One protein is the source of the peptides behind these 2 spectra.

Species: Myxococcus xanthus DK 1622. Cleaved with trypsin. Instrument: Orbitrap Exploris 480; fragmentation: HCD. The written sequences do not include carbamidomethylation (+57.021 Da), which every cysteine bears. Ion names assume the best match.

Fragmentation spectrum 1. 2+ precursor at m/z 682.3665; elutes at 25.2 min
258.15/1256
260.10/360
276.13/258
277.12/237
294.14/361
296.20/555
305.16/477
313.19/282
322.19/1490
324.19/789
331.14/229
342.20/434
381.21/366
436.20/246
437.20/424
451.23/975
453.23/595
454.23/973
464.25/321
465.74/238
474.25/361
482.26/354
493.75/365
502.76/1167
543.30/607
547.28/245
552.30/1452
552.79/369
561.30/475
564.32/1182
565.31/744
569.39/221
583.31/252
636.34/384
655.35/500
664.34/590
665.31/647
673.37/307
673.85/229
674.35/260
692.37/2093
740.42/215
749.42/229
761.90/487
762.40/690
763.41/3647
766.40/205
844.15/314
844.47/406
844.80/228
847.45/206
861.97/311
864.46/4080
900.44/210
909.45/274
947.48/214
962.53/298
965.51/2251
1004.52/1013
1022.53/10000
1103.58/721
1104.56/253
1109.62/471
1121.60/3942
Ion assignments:
322.19	y2+
451.23	y3+
564.32	y4+
692.37	y5+
763.41	y6+
864.46	y7+
965.51	y8+
1022.53	y9+
1121.60	y10+
561.30	y10++
342.20	b3+
305.16	y2-NH3+
547.28	y4-NH3+
474.25	y8-H2O++
1004.52	y9-H2O+
502.76	y9-H2O++
1103.58	y10-H2O+
1104.56	y10-NH3+
552.30	y10-H2O++
552.79	y10-NH3++
324.19	b3-H2O+
381.21	b4-H2O+
482.26	b5-H2O+
583.31	b6-H2O+
673.85	p-NH3++
258.15	internal VGT
277.12	internal EF
313.19	internal AQL
674.35	p-NH3++ isotope
Proposed sequence: ELVGTTAQLEFR (high)

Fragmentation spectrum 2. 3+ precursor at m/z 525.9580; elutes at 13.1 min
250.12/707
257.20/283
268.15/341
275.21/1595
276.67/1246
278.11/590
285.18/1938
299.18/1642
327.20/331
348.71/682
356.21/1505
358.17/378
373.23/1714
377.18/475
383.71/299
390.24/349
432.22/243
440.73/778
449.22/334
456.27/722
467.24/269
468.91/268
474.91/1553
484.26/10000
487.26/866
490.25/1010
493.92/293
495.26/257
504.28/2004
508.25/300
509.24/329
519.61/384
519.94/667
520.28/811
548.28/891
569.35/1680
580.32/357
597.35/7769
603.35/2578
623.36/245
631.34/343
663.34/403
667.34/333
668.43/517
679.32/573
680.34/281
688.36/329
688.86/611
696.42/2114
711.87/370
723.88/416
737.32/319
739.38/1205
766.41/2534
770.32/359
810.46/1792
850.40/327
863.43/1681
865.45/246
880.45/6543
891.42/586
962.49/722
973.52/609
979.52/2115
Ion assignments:
275.21	y2+
390.24	y3+
504.28	y4+
603.35	y5+
766.41	y6+
383.71	y6++
880.45	y7+
440.73	y7++
979.52	y8+
356.21	b3+
484.26	b4+
597.35	b5+
299.18	b5++
696.42	b6+
348.71	b6++
810.46	b7+
973.52	b8+
487.26	b8++
257.20	y2-H2O+
863.43	y7-NH3+
432.22	y7-NH3++
962.49	y8-NH3+
467.24	b4-NH3+
580.32	b5-NH3+
456.27	a4+
569.35	a5+
520.28	p-NH3+++
250.12	internal NY-CO
278.11	internal NY
327.20	internal IVN
358.17	internal NDK
377.18	internal VNY
Proposed sequence: RAQQIVNYVNDKK (high)

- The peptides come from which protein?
  Protein translocase subunit SecD (secD, Q1D3B6).

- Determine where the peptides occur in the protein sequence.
  RAQQIVNYVNDKK (88-100), ELVGTTAQLEFR (210-221).

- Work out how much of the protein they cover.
  25/590 residues (4%).